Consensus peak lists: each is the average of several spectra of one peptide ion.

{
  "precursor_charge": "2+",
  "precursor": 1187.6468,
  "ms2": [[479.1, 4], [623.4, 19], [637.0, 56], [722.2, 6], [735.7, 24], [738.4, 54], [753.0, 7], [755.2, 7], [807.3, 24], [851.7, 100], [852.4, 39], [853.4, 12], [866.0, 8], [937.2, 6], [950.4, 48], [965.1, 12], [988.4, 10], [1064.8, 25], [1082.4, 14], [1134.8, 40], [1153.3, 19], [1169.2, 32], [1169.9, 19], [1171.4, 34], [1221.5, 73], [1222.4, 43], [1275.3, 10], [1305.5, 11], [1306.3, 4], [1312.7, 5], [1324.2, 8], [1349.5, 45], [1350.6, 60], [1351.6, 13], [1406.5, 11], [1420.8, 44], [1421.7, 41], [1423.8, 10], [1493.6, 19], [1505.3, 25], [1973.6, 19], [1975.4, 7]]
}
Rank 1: AESIPEDVIAGASALVLTSYLVR (prob. 90%)
Calculated mass: 2373.2791 Da
Intensity explained: 46%
Source protein: Guanosine-inosine kinase (gsk, P0AEW6)
Residues: 176-198
Identified fragments:
ion	m/z
y11	1221.5
y5	637.0
y6	738.4
y8	950.4
y13	1349.5
y14	1420.8
y11 13C	1222.4
y14 13C	1421.7
y10	1134.8
b12	1153.3
b11	1082.4
b15-H2O	1406.5
b9-NH3	937.2

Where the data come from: Organism of origin: Escherichia coli. The technique used to fragment the peptides was CID. Fragment m/z values are accurate only to about 0.5.